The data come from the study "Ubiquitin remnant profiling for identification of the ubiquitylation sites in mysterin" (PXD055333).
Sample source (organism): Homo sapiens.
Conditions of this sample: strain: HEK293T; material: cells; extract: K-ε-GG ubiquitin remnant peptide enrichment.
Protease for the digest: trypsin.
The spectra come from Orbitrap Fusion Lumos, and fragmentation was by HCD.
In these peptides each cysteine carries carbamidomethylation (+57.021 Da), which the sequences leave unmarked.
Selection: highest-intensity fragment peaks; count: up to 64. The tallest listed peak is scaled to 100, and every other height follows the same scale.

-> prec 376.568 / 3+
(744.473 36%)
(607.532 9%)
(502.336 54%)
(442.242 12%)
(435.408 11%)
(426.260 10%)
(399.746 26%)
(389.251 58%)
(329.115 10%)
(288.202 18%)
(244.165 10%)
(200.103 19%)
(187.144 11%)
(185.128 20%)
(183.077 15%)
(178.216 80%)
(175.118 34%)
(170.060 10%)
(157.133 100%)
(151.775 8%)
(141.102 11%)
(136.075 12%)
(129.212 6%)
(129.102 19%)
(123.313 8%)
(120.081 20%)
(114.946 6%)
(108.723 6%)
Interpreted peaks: y1 +R at 175.118 | y2 +I at 288.202 | y3 +T at 389.251 | y4 +L at 502.336 | y5 +K(+114.04) at 744.473 | b2 +AL at 185.128 | a2 at 157.133 | internal AQ at 200.103 | internal AQK(+114.04) at 442.242
Candidates, best first: {"ALAQK(+114.04)LTIR": 0.99}
Molecular formula: C49H90N16O14
Backbone bonds with an ion: 6 of 8
Protein's organism: Homo sapiens
Neutral mass: 1126.682 Da